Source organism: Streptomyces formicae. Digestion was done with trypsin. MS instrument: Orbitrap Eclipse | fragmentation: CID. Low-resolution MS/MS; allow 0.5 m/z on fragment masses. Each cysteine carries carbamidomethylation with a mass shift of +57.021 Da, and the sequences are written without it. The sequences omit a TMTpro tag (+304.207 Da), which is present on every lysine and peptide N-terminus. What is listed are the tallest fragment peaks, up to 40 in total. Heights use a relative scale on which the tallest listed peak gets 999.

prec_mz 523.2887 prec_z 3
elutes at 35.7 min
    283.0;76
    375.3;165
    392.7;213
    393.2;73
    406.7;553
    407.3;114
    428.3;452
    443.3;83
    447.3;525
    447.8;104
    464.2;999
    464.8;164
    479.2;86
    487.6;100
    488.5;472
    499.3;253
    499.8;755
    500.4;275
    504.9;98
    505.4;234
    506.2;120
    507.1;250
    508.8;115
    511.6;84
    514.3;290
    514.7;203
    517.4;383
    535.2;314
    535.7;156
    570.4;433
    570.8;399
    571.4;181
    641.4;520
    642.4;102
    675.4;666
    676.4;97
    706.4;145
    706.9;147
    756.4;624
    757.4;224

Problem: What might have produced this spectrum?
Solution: {"TTPAHDAAAPGVR": 0.99}

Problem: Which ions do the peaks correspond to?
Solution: 428.3 -> y4; 499.3 -> y5; 570.4 -> y6; 641.4 -> y7; 756.4 -> y8; 447.3 -> y9^2; 507.1 -> b2; 675.4 -> b4; 406.7 -> b5^2; 464.2 -> b6^2; 499.8 -> b7^2; 535.2 -> b8^2; 570.8 -> b9^2; 517.4 -> precursor-H2O^3; 642.4 -> y7 isotope; 676.4 -> b4 isotope; 757.4 -> y8 isotope

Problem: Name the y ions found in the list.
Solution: y4, y5, y6, y7, y8 and y9.